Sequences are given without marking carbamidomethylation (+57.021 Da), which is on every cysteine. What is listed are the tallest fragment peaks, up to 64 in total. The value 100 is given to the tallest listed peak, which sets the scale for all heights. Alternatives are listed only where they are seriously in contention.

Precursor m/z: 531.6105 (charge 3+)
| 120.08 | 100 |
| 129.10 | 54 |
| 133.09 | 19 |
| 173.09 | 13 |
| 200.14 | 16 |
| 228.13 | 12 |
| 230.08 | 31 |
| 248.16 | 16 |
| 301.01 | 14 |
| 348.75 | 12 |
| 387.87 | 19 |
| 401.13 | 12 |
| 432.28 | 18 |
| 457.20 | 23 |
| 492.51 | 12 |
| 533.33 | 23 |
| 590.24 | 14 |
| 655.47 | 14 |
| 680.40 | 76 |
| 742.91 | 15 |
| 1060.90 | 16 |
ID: DNINIEDVFTAITK [strong]
Theoretical neutral mass: 1591.8094 Da; Cleavages seen: 6 of 13; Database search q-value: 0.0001; Measured neutral mass: 1591.810 Da; Order not shown by the fragments: D1-N2, I3-N4, I5-V8, A11-I12, T13-K14
Labelled peaks:
| m/z | ion |
|---|---|
| 120.08 | Imm-F |
| 129.10 | y(1)-H2O |
| 173.09 | int(TA) |
| 200.14 | int(NI-CO) |
| 228.13 | int(NI) |
| 230.08 | b(2) |
| 248.16 | y(2) |
| 432.28 | y(4) |
| 457.20 | b(4) |
| 533.33 | y(5) |
| 680.40 | y(6) |

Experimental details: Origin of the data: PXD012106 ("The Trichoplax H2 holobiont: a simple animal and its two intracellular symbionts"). The sample analysed here came from Trichoplax sp. H2. Recorded for this sample: material: whole animals. Enzymatic digestion was performed using trypsin. The mass spectrometer used was Q Exactive, with HCD as the fragmentation method.